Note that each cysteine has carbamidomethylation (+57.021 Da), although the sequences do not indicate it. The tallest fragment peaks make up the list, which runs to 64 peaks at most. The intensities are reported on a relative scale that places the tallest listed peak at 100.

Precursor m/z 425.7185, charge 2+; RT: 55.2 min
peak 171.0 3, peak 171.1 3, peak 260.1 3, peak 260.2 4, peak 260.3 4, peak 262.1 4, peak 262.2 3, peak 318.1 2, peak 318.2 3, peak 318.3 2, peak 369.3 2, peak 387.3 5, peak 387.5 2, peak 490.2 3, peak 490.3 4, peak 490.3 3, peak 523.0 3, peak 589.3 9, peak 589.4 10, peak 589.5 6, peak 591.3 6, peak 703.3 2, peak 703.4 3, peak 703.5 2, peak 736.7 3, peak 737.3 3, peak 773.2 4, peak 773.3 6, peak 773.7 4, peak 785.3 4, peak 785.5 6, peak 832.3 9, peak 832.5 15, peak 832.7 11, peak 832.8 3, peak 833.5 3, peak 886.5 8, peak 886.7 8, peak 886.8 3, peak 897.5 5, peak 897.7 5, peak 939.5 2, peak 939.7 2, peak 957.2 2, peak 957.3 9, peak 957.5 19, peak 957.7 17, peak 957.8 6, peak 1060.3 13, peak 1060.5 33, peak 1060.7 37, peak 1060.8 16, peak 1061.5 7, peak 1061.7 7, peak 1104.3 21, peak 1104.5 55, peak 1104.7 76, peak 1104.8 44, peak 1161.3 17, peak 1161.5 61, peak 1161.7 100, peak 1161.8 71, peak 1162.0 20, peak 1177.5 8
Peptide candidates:
* FNVDDLK: 45%
* something unlisted: 55%
Matched peaks:
peak 171.0 3 (none), peak 171.1 3 (none), peak 260.1 3 (none), peak 260.2 4 (y2), peak 260.3 4 (none), peak 262.1 4 (b2), peak 262.2 3 (none), peak 318.1 2 (none), peak 318.2 3 (none), peak 318.3 2 (none), peak 369.3 2 (none), peak 387.3 5 (none), peak 387.5 2 (none), peak 490.2 3 (none), peak 490.3 4 (y4), peak 490.3 3 (none), peak 523.0 3 (none), peak 589.3 9 (none), peak 589.4 10 (y5), peak 589.5 6 (none), peak 591.3 6 (b5), peak 703.3 2 (none), peak 703.4 3 (y6), peak 703.5 2 (none), peak 736.7 3 (none), peak 737.3 3 (none), peak 773.2 4 (none), peak 773.3 6 (none), peak 773.7 4 (none), peak 785.3 4 (none), peak 785.5 6 (none), peak 832.3 9 (none), peak 832.5 15 (none), peak 832.7 11 (none), peak 832.8 3 (none), peak 833.5 3 (none), peak 886.5 8 (none), peak 886.7 8 (none), peak 886.8 3 (none), peak 897.5 5 (none), peak 897.7 5 (none), peak 939.5 2 (none), peak 939.7 2 (none), peak 957.2 2 (none), peak 957.3 9 (none), peak 957.5 19 (none), peak 957.7 17 (none), peak 957.8 6 (none), peak 1060.3 13 (none), peak 1060.5 33 (none), peak 1060.7 37 (none), peak 1060.8 16 (none), peak 1061.5 7 (none), peak 1061.7 7 (none), peak 1104.3 21 (none), peak 1104.5 55 (none), peak 1104.7 76 (none), peak 1104.8 44 (none), peak 1161.3 17 (none), peak 1161.5 61 (none), peak 1161.7 100 (none), peak 1161.8 71 (none), peak 1162.0 20 (none), peak 1177.5 8 (none)

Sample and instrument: Species in the dataset: Mycoplasmoides genitalium G37 and Mycoplasma mycoides subsp. capri str. GM12. Sample details: strain: JCVI-Syn3A; material: membrane-enriched cell fraction; genotype: synthetic minimal genome; medium: SP4 medium with 3 mg/mL maltose; time: stationary phase; extract: trypsin/Lys-C digest, C18 cleanup. Digestion: trypsin. The mass spectrometer was LTQ Orbitrap Velos Pro. The fragment scans are low resolution (about ±0.5 m/z).